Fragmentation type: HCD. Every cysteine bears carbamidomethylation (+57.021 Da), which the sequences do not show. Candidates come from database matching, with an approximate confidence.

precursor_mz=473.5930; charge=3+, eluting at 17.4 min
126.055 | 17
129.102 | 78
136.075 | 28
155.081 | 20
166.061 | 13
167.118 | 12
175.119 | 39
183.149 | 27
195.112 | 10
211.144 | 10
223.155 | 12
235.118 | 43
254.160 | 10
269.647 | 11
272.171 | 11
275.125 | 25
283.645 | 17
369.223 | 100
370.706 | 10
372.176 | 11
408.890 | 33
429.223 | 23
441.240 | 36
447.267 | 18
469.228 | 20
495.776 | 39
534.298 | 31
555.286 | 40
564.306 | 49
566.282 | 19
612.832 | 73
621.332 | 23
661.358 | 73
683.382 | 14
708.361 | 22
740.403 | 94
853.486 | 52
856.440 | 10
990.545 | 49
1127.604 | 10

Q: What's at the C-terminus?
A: P (proline).

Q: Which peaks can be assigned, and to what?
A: a2 (167.12), b2 (195.11), PH internal (235.12), y2-H2O (254.16), y2 (272.17), HH internal (275.13), b5^2 (283.65), y3 (369.22), y7^2 (370.71), PHH internal (372.18), y11^3 (408.89), b4 (429.22), y12^3 (441.24), PPHH internal (469.23), y9^2 (495.78), y5 (555.29), y10^2 (564.31), b5 (566.28), y11^2 (612.83), y12^2 (661.36), y6 (683.38), y7 (740.40), y8 (853.49), y9 (990.55), y10 (1127.60)

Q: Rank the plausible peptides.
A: PPPHHIGKGEPRP
Confidence in the match: high